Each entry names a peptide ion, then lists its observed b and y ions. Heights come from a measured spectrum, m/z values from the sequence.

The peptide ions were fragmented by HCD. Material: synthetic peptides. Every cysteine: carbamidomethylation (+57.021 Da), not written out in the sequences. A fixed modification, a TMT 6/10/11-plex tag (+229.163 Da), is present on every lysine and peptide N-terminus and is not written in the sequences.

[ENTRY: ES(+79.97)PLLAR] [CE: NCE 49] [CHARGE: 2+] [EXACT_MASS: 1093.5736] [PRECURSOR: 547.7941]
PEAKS
175.1190|1.000 "y_1",
246.1561|0.190 "y_2",
359.2128|0.290 "b_1",
472.3242|0.030 "y_4",
526.2112|0.040 "b_2",
569.3770|0.240 "y_5",
736.3480|0.020 "b_4"

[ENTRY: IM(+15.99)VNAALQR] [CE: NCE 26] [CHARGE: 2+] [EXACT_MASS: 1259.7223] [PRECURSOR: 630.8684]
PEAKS
175.1190|1.000 "y_1",
303.1775|0.050 "y_2",
343.2543|0.720 "b_1",
416.2616|0.050 "y_3",
487.2987|0.070 "y_4",
490.2897|0.100 "b_2",
558.3358|0.500 "y_5",
589.3581|0.100 "b_3",
672.3787|0.190 "y_6",
703.4010|0.110 "b_4",
771.4471|0.200 "y_7",
774.4381|0.180 "b_5",
845.4752|0.490 "b_6",
918.4825|0.330 "y_8",
958.5593|0.340 "b_7",
1086.6179|0.270 "b_8"

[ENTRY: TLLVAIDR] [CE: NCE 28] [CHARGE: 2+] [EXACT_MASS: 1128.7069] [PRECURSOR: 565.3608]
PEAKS
175.1190|1.000 "y_1",
331.2179|0.110 "b_1",
444.3019|0.130 "b_2",
474.2671|0.070 "y_4",
557.3860|0.170 "b_3",
573.3355|0.090 "y_5",
656.4544|0.190 "b_4",
686.4196|0.090 "y_6",
727.4915|0.230 "b_5",
799.5036|0.130 "y_7",
840.5756|0.110 "b_6",
955.6025|0.690 "b_7"

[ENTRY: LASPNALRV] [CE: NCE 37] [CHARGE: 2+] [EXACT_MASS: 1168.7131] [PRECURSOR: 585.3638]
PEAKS
118.0863|0.030 "y_1",
274.1874|0.150 "y_2",
343.2543|1.000 "b_1",
387.2714|0.070 "y_3",
414.2914|0.550 "b_2",
458.3085|0.070 "y_4",
501.3234|0.930 "b_3",
526.8243|0.600 "b_8²⁺",
572.3515|0.020 "y_5",
669.4042|0.230 "y_6",
712.4191|0.420 "b_5",
756.4363|0.240 "y_7",
783.4562|0.550 "b_6",
827.4734|0.550 "y_8",
896.5403|0.190 "b_7"

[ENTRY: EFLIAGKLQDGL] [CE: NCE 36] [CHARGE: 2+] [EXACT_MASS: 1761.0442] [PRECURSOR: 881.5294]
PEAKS
359.2128|0.920 "b_1",
506.2812|0.960 "b_2",
609.3865|0.460 "b_7²⁺",
619.3653|1.000 "b_3",
665.9286|0.200 "b_8²⁺",
729.9579|0.140 "b_9²⁺",
732.4493|0.600 "b_4",
787.4713|0.940 "b_10²⁺",
803.4865|0.360 "b_5",
815.9821|0.180 "b_11²⁺",
860.5079|0.120 "b_6",
959.5723|0.280 "y_7",
1030.6094|0.400 "y_8",
1143.6935|0.220 "y_9",
1256.7776|0.060 "y_10",
1403.8459|0.140 "y_11"

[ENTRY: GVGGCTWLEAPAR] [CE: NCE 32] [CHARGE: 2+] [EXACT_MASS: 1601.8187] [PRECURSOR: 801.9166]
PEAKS
175.1190|0.320 "y_1",
246.1561|0.010 "y_2",
287.1917|0.270 "b_1",
343.2088|0.230 "y_3",
386.2601|0.270 "b_2",
414.2459|1.000 "y_4",
443.2816|0.110 "b_3",
500.3030|0.070 "b_4",
543.2885|0.100 "y_5",
656.3726|0.080 "y_6",
660.3337|0.130 "b_5",
761.3813|0.330 "b_6",
842.4519|0.100 "y_7",
943.4996|0.090 "y_8",
947.4606|0.320 "b_7",
1060.5447|0.240 "b_8",
1103.5303|0.050 "y_9",
1160.5518|0.080 "y_10",
1189.5873|0.570 "b_9",
1217.5731|0.350 "y_11",
1260.6244|0.290 "b_10",
1316.6416|0.100 "y_12",
1357.6772|0.010 "b_11",
1428.7144|0.090 "b_12"

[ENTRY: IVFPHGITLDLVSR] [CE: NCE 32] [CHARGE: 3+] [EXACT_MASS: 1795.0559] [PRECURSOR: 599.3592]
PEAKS
175.1190|0.050 "y_1",
262.1510|0.020 "y_2",
343.2543|0.030 "b_1",
361.2194|0.030 "y_3",
412.2550|0.510 "b_5²⁺",
440.7657|1.000 "b_6²⁺",
442.3227|0.200 "b_2",
474.3035|0.230 "y_4",
497.3078|0.220 "b_7²⁺",
547.8316|0.110 "b_8²⁺",
555.8170|0.050 "y_10²⁺",
589.3911|0.950 "b_3",
604.3433|0.070 "y_11²⁺",
661.8871|0.210 "b_10²⁺",
677.8775|0.010 "y_12²⁺",
686.4438|0.100 "b_4",
702.4145|0.180 "y_6",
718.4291|0.050 "b_11²⁺",
727.4117|0.010 "y_13²⁺",
767.9634|0.010 "b_12²⁺",
803.4622|0.550 "y_7",
823.5027|0.040 "b_5",
880.5242|0.010 "b_6",
916.5462|0.190 "y_8",
973.5677|0.770 "y_9",
1110.6266|0.110 "y_10",
1207.6793|0.020 "y_11"

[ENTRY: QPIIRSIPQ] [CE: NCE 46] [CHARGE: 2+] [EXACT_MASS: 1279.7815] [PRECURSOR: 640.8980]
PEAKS
147.0764|0.450 "y_1",
244.1292|0.780 "y_2",
357.2189|0.070 "y_6²⁺",
358.2288|1.000 "b_1",
419.2790|0.200 "b_5²⁺",
455.2816|0.160 "b_2",
462.7950|0.060 "b_6²⁺",
568.3656|0.680 "b_3",
600.3464|0.120 "y_5",
681.4497|0.290 "b_4",
713.4304|0.070 "y_6",
837.5508|0.050 "b_5",
923.5673|0.500 "y_8",
924.5828|0.130 "b_6"

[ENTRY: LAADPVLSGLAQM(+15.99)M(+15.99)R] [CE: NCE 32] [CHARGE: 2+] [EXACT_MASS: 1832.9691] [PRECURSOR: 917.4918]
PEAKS
175.1190|0.034 "y_1",
343.2543|0.186 "b_1",
414.2914|0.136 "b_2",
485.3285|0.119 "b_3",
600.3555|1.000 "b_4",
796.4766|0.068 "b_6",
909.5607|0.051 "b_7",
996.5927|0.017 "b_8",
1166.6982|0.017 "b_10",
1234.6283|0.119 "y_11",
1237.7354|0.017 "b_11"

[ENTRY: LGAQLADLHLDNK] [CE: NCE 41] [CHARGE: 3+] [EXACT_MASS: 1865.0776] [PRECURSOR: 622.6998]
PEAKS
343.2543|0.100 "b_1",
376.2757|0.140 "y_1",
400.2757|0.080 "b_2",
428.2479|0.130 "y_5²⁺",
471.3128|0.200 "b_3",
484.7899|0.010 "y_6²⁺",
490.3187|0.460 "y_2",
574.8349|0.030 "b_9²⁺",
599.3714|0.540 "b_4",
605.3456|0.500 "y_3",
688.8904|0.010 "b_11²⁺",
712.4555|0.180 "b_5",
718.4297|0.470 "y_4",
783.4926|0.100 "b_6",
855.4886|0.120 "y_5",
898.5195|1.000 "b_7",
968.5726|0.020 "y_6",
1011.6036|0.190 "b_8",
1083.5996|0.020 "y_7",
1154.6367|0.020 "y_8"

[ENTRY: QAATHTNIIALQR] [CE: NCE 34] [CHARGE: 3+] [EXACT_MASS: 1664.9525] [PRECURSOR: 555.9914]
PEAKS
175.1190|0.370 "y_1",
303.1775|0.080 "y_2",
358.2288|0.080 "b_1",
369.7084|0.540 "b_5²⁺",
416.2616|0.120 "y_3",
420.2323|0.560 "b_6²⁺",
429.2659|0.140 "b_2",
477.2538|0.830 "b_7²⁺",
487.2987|0.600 "y_4",
500.3030|0.330 "b_3",
533.3118|0.120 "y_9²⁺",
533.7958|0.480 "b_8²⁺",
590.3378|0.110 "b_9²⁺",
600.3828|1.000 "y_5",
601.3507|0.940 "b_4",
625.8564|0.090 "b_10²⁺",
654.8727|0.050 "y_12²⁺",
682.3984|0.040 "b_11²⁺",
713.4669|0.370 "y_6",
738.4096|0.110 "b_5",
827.5098|0.520 "y_7",
928.5574|0.380 "y_8",
953.5002|0.050 "b_7"